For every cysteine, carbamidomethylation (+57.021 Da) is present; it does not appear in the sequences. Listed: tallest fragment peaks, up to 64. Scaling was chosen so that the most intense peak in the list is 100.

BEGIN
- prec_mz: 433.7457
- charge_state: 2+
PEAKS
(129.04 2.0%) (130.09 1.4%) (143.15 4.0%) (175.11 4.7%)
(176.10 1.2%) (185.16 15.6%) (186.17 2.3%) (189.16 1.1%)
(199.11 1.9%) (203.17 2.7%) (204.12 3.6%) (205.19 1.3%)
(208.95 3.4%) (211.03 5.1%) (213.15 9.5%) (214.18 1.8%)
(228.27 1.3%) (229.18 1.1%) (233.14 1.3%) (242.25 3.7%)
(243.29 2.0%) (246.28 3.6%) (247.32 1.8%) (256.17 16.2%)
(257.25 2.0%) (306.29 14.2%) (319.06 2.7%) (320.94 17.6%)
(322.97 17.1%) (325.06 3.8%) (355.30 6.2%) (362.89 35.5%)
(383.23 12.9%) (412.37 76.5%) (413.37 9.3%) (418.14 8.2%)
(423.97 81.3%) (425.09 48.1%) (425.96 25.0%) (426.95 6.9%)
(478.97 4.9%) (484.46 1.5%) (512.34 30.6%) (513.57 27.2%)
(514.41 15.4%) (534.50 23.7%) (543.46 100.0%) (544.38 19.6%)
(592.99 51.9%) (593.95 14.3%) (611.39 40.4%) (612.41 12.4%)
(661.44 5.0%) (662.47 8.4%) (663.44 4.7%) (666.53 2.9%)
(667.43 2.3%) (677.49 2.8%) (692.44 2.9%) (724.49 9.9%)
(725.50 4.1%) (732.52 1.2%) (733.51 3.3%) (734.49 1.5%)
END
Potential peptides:
* (carb)-VIVEHAR - moderate
Neutral mass: 865.477 Da
Matched peaks:
| m/z | ion |
|---|---|
| 175.11 | y1 |
| 246.28 | y2 |
| 383.23 | y3 |
| 512.34 | y4 |
| 611.39 | y5 |
| 306.29 | y5++ |
| 724.49 | y6 |
| 362.89 | y6++ |
| 143.15 | b1 |
| 256.17 | b2 |
| 355.30 | b3 |
| 692.44 | b6 |
| 612.41 | y5 isotope |
| 725.50 | y6 isotope |

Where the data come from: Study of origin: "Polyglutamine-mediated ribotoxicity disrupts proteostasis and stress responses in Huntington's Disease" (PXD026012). The study's record names Homo sapiens and Mus musculus. Sample details: method: CID, ion trap MS/MS peak list (MaxQuant). Proteolysis: trypsin. Expect fragment mass errors of up to 0.5 m/z.